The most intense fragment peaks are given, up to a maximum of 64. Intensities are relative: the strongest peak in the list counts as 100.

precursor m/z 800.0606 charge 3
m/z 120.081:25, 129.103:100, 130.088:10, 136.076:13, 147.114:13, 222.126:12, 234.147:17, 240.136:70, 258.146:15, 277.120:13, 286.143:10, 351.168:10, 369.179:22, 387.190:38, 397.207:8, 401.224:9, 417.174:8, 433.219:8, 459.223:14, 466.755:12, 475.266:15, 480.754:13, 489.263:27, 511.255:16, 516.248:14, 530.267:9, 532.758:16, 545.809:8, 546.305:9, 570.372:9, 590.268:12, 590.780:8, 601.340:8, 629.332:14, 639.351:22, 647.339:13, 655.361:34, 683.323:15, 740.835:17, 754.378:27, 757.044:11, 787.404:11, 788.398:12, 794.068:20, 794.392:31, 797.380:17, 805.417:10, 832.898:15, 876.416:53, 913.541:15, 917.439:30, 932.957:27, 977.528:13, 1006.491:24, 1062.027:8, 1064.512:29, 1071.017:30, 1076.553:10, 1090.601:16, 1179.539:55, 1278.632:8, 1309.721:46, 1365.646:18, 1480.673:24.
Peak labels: 147.11 -> y(1) | 234.15 -> y(2) | 397.21 -> y(3) | 511.26 -> y(4) | 639.35 -> y(5) | 754.38 -> y(6) | 917.44 -> y(7) | 459.22 -> y(7)^2 | 1064.51 -> y(8) | 532.76 -> y(8)^2 | 1179.54 -> y(9) | 590.27 -> y(9)^2 | 1365.65 -> y(11) | 683.32 -> y(11)^2 | 1480.67 -> y(12) | 740.84 -> y(12)^2 | 797.38 -> y(13)^2 | 832.90 -> y(14)^2 | 876.42 -> y(15)^2 | 932.96 -> y(16)^2 | 1006.49 -> y(17)^2 | 1071.02 -> y(18)^2 | 757.04 -> y(19)^3 | 258.15 -> b(2) | 387.19 -> b(3) | 647.34 -> b(5) | 805.42 -> b(7) | 129.10 -> y(1)-H2O | 130.09 -> y(1)-NH3 | 240.14 -> b(2)-H2O | 369.18 -> b(3)-H2O | 516.25 -> b(4)-H2O | 629.33 -> b(5)-H2O | 787.40 -> b(7)-H2O | 794.39 -> p-NH3^3 | 277.12 -> EF internal | 120.08 -> immonium F | 136.08 -> immonium Y
Peptide: EKEFLSAIDSVDFYDKNYSK, probability 0.99
Modified residues: none
Formula: C109H160N24O37
Calculated monoisotopic mass: 2397.1376 Da
Share of listed intensity explained: 72%
From protein: DUF262 domain-containing protein (SAMN02745219_00395, A0A1M6BD35)
Measured neutral mass: 2397.160 Da
Residues the ladder does not order: S10-V11

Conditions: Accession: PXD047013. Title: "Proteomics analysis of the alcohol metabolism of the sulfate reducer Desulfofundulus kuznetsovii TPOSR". Taxonomy: Desulfofundulus sp. TPOSR. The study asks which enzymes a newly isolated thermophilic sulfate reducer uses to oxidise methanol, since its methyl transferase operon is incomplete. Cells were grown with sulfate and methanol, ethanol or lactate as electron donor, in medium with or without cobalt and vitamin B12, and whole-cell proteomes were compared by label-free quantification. Conditions of this sample: strain: TPOSR (DSM 110707); genome: GCF_011393055.1; material: cells; treatment: methanol (20 mM) as electron donor; time: mid-exponential phase. For digestion, trypsin was used. For these measurements the instrument was Orbitrap Exploris 480 and fragmentation was done by HCD.